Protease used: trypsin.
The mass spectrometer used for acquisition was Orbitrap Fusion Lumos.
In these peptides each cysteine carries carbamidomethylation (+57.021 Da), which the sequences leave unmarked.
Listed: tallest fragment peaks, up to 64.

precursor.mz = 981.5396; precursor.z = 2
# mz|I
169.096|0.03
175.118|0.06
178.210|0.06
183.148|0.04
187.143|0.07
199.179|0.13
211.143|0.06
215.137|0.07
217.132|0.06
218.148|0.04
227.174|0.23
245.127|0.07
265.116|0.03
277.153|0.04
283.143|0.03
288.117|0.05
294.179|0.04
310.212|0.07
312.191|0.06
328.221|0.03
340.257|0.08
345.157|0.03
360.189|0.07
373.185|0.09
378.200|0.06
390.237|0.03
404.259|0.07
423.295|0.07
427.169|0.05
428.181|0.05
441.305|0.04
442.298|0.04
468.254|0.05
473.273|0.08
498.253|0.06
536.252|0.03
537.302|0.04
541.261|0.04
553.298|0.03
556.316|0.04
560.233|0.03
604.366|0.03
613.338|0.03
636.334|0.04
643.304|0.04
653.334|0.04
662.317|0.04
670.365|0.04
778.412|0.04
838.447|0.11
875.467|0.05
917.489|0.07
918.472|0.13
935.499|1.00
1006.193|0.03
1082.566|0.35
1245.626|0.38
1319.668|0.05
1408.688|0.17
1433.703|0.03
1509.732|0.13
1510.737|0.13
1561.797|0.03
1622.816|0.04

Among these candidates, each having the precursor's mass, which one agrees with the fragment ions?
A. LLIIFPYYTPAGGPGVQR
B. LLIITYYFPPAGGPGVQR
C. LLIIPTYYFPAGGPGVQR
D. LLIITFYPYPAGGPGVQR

B
The counts of b and y ions that match are 9 for A, 14 for B, 9 for C and 10 for D.

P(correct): 99%
What each peak is: 169.096 -> int. PA, 175.118 -> y1+, 187.143 -> int. IT-CO, 199.179 -> a2+, 215.137 -> int. IT, 217.132 -> int. FP-CO, 227.174 -> b2+, 245.127 -> int. FP, 265.116 -> int. TY, 310.212 -> int. IIT-H2O, 328.221 -> int. IIT, 340.257 -> b3+, 360.189 -> int. ITY-H2O, 378.200 -> int. ITY, 428.181 -> int. TYY, 441.305 -> int. LIIT, 468.254 -> y10++, 541.261 -> int. ITYY, 556.316 -> y5+, 613.338 -> y6+, 653.334 -> y7-NH3+, 670.365 -> y7+, 838.447 -> y9+, 918.472 -> y10-NH3+, 935.499 -> y10+, 1082.566 -> y11+, 1245.626 -> y12+, 1408.688 -> y13+, 1509.732 -> y14+, 1510.737 -> y14+ M+1, 1622.816 -> y15+